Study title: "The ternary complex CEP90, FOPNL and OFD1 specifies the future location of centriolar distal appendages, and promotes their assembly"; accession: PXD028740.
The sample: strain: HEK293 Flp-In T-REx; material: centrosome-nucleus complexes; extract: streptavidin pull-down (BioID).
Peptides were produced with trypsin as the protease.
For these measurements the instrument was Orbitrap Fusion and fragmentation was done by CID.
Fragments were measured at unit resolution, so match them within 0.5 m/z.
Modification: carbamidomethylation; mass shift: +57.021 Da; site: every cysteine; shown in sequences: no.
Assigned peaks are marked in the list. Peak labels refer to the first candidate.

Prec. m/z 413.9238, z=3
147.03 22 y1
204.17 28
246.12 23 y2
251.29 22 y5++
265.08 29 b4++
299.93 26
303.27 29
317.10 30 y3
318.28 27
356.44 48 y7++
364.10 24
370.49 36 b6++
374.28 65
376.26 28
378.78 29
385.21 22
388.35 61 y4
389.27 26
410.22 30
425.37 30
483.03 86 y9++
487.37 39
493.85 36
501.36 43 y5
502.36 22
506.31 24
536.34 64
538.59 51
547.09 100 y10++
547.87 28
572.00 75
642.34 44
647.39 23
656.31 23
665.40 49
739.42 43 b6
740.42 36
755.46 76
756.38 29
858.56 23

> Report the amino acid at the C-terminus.
Lysine [K].

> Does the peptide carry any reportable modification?
No.

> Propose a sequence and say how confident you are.
1. FQRPPLIAAVK: almost certain

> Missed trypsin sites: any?
Zero.